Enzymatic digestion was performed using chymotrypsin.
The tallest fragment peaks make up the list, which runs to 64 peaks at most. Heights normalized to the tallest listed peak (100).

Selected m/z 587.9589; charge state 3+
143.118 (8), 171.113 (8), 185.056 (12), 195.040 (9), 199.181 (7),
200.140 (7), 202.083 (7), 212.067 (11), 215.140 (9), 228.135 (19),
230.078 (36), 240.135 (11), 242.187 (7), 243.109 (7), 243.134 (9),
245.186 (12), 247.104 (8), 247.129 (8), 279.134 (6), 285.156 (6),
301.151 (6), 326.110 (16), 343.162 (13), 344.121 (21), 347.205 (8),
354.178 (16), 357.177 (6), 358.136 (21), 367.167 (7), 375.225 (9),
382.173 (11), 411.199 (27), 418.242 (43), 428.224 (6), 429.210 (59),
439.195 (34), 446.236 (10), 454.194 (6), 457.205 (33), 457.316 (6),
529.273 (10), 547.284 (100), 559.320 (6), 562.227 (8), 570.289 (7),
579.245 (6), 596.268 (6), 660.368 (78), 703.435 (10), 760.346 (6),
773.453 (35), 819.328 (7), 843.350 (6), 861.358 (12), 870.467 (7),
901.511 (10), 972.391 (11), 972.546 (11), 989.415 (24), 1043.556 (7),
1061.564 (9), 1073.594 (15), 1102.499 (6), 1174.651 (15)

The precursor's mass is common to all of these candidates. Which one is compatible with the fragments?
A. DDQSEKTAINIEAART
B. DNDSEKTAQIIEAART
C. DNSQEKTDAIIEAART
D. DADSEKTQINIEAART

The peptide is DNDSEKTAQIIEAART (B). b and y ions matched: 5 for A, 12 for B, 8 for C and 5 for D.

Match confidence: 0.99
Identified fragments: 547.284 is y5, 660.368 is y6, 418.242 is y4, 230.078 is b2, 773.453 is y7, 989.415 is b9, 1073.594 is y10, 861.358 is b8, 972.391 is b9-17, 972.546 is y9, 212.067 is b2-18, 901.511 is y8, 529.273 is y5-18, 243.134 is int IE, 215.140 is int IE-28, 347.205 is y3, 202.083 is a2, 1102.499 is b10, 843.350 is b8-18, 428.224 is int EAAR, 301.151 is int TAQ